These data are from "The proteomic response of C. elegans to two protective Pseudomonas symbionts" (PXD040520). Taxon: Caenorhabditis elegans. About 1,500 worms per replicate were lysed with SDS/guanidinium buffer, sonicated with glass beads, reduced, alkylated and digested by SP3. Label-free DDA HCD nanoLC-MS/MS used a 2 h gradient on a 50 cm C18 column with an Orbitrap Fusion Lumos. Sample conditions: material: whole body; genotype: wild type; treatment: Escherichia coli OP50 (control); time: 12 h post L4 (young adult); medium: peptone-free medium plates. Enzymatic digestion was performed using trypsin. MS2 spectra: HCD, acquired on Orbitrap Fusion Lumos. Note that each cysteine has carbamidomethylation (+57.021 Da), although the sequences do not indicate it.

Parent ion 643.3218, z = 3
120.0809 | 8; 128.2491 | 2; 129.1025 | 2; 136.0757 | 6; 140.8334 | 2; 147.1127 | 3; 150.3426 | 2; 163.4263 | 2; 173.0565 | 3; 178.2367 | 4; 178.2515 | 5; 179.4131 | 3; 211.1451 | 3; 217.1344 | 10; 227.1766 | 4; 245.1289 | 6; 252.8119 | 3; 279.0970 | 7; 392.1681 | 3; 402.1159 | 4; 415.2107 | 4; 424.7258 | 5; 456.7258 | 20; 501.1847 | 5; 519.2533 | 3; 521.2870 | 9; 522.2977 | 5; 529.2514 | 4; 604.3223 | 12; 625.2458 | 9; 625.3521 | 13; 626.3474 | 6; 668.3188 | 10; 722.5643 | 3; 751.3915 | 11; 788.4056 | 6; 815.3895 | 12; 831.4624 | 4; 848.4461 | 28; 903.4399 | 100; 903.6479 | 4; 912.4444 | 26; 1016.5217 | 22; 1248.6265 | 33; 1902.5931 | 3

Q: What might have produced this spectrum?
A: [Gln->pyro-Glu]-QFRPLYDIPFM[Oxidation]FQAR
Posterior probability: 99%

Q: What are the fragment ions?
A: 120.08 [imm. F] | 136.08 [imm. Y] | 211.15 [int PL] | 217.13 [int PF-CO] | 245.13 [int PF] | 279.10 [int YD] | 392.17 [int PFM[Oxidation]] | 415.21 [b3] | 424.73 [y7-CH4SO²⁺] | 456.73 [y7²⁺] | 521.29 [y4] | 604.32 [y5-CH4SO] | 625.35 [b5] | 668.32 [y5] | 751.39 [y6-CH4SO] | 788.41 [b6] | 815.39 [y6] | 848.45 [y7-CH4SO] | 903.44 [b7] | 912.44 [y7] | 1016.52 [b8]

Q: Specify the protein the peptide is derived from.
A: Staphylococcal nuclease domain-containing protein 1 (tsn-1, Q19328), residues 391 to 405.